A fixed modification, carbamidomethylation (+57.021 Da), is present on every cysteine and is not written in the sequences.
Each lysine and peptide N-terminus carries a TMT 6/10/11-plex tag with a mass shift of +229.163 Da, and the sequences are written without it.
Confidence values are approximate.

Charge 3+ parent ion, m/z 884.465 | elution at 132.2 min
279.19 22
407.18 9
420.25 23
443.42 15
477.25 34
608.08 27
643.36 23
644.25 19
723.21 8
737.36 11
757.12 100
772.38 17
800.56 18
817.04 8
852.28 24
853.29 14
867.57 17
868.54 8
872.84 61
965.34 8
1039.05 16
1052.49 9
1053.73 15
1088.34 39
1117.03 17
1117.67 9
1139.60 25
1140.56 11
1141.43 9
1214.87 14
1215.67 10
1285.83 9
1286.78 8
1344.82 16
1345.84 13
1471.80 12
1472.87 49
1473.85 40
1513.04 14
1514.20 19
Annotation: 420.25 y4, 443.42 b7^2, 477.25 y5, 608.08 b10^2, 643.36 b11^2, 723.21 y7, 757.12 b13^2, 772.38 b6, 800.56 b14^2, 852.28 y8, 853.29 y8 M+1, 867.57 b7-H2O, 868.54 b7-H2O M+1, 965.34 b17^2 or y9, 1052.49 y10, 1088.34 b19^2, 1117.03 b20^2, 1139.60 y11, 1140.56 y11 M+1, 1214.87 b10, 1215.67 b10 M+1, 1285.83 b11, 1286.78 b11 M+1, 1513.04 b13
Candidate: ALTEAGITDIAQVSSLEM[+15.9949]VGGSTR
Reliability: 0.90
Not ruled out: none
PTMs: oxidation on M18 | Elemental formula: C108[13C]4H192N29[15N]O41S | Theoretical neutral mass: 2650.3687 Da | Intensity explained: 60% | Bonds covered: 10 of 23 | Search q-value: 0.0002 | Source protein: 97 kDa heat shock protein (PAPYR_1497, A0ABQ8UTH8) | Protein's organism: Paratrimastix pyriformis | Neutral mass: 2650.373 Da

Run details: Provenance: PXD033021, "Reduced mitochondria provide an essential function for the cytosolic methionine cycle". The sample derives from Paratrimastix pyriformis. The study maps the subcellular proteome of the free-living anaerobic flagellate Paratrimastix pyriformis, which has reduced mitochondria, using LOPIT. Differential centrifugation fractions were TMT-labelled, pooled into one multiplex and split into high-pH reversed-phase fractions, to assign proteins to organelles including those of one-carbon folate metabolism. Experimental condition: material: cells; tmt channels: differential centrifugation subcellular fractions (LOPIT). Cleaved with trypsin. Instrument: Orbitrap Fusion (fragmentation by CID). The fragment scans are low resolution (about ±0.5 m/z).